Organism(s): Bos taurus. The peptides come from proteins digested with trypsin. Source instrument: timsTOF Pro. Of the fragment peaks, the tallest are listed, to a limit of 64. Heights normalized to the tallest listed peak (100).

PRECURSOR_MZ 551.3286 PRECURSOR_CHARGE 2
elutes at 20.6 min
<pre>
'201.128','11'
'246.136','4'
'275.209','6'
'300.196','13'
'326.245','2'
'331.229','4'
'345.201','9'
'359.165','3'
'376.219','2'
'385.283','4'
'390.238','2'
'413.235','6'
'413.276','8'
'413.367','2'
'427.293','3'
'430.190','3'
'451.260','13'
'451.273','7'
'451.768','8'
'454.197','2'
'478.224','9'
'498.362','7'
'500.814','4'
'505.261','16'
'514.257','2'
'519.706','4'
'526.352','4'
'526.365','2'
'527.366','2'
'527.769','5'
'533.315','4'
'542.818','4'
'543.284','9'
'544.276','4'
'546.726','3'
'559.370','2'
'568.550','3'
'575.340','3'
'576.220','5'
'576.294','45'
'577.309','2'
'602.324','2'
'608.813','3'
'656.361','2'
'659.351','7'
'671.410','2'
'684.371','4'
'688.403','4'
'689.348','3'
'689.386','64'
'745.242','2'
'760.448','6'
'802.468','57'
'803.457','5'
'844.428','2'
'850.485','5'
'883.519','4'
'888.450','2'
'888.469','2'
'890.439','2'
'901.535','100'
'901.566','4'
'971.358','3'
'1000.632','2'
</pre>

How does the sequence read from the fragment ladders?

The uncharged mass of the precursor at m/z 551.3286 (2+) is 1100.643 Da.

Beginning at water plus a proton (19.018), read the y ions from the C-terminus:
y2 275.209: +256.191 = a gap consistent with K + K
y3 390.238: +115.029 = a gap consistent with D
y4 505.261: +115.023 = D
y5 576.294: +71.033 = A
y6 689.386: +113.092 = L/I
y7 802.468: +113.082 = L/I
y8 901.535: +99.067 = V
From the final y ion to the whole peptide (MH+): 200.11 = tentatively L/I + S, or T + V, order unknown

Take a proton (1.007) as the start and read the b series from the N-terminus:
b(n) 300.196: +299.189 = an unassigned stretch
b(n) 413.276: +113.080 = L/I
b(n) 526.365: +113.089 = L/I

Result: <gap 200.11>VLLAD<gap 115.029><gap 256.191>, incomplete where a mass is shown. L is written for L/I.

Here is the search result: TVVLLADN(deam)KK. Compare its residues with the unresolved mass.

Gap 200.11 -> TV (200.116)
Gap 115.029 -> N(deam) (115.027)
Gap 256.191 -> KK (256.190)
Whole peptide: calculated 1100.644 Da, measured 1100.643.

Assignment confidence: secure, 98%
Matched peaks: 275.209 y2 | 300.196 b3 | 326.245 int VLL | 345.201 y6(2+) | 385.283 a4 | 390.238 y3 | 413.276 b4 | 451.273 y8(2+) | 500.814 y9(2+) | 505.261 y4 | 526.365 b5 | 542.818 precursor-NH3(2+) | 576.294 y5 | 689.386 y6 | 802.468 y7 | 883.519 y8-H2O | 901.535 y8